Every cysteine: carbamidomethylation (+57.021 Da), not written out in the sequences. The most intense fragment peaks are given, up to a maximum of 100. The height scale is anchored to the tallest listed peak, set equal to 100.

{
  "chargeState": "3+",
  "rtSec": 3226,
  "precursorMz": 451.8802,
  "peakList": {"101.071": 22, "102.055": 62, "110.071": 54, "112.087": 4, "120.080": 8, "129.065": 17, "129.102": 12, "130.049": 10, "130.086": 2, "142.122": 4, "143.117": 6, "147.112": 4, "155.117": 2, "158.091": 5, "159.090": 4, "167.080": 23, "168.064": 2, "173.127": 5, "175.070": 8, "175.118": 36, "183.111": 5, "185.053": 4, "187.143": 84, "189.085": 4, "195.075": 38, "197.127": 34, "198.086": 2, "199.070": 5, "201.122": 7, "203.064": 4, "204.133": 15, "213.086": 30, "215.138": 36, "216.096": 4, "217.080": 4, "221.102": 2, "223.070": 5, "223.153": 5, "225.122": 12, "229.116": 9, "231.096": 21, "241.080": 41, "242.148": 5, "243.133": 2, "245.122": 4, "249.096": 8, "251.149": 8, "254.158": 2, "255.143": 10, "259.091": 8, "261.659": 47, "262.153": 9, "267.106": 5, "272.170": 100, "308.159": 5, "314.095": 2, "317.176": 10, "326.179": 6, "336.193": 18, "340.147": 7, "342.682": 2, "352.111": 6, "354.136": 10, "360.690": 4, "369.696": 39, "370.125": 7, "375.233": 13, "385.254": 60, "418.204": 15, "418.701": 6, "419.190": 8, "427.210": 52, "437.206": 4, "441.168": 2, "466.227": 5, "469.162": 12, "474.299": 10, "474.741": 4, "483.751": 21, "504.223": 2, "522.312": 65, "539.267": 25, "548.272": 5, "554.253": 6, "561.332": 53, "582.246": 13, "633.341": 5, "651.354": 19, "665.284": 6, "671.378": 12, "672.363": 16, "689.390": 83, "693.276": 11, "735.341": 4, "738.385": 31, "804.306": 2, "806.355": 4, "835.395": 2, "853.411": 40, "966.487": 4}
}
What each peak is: y1 (175.118); y2 (272.170); y3 (385.254); y4 (522.312); y4(2+) (261.659); y5 (651.354); y5(2+) (326.179); y6 (738.385); y6(2+) (369.696); y7 (853.411); y7(2+) (427.210); y8 (966.487); y8(2+) (483.751); y9(2+) (548.272); b2 (259.091); y1-NH3 (158.091); y2-H2O (254.158); y2-NH3 (255.143); y5-H2O (633.341); y5-H2O(2+) (317.176); y6-H2O(2+) (360.690); y7-H2O (835.395); y7-H2O(2+) (418.204); y7-NH3(2+) (418.701); y8-H2O(2+) (474.741); y9-H2O(2+) (539.267); b2-H2O (241.080); b3-H2O (370.125); a1 (102.055); a2 (231.096); int DS-CO (175.070); int DS-H2O (185.053); int SE-CO (189.085); int SE-H2O (199.070); int LD-CO (201.122); int DS (203.064); int EL-CO (215.138); int SE (217.080); int HL-CO (223.153); int EL-H2O (225.122); int LD (229.116); int EL (243.133); int EH-H2O (249.096); int HL (251.149); int EH (267.106); int SEH (354.136); int DSEH (469.162); Imm-H (110.071); Imm-R-NH3 (112.087)
Proposed peptides:
  EEELDSEHLPR (prob. 0.99)
Modifications: none; Molecular formula: C56H88N16O23; Mass error: -1.5 ppm; Intensity explained: 59%; Precursor neutral mass: 1352.619 Da; Residues the ladder does not order: none

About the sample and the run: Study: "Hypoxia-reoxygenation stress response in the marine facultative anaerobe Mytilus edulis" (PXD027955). The sample is from Mytilus edulis. Sample conditions: material: digestive gland mitochondria; extract: phosphoprotein enrichment; treatment: normoxic control. Peptides were generated by digestion with trypsin. Run on Q Exactive.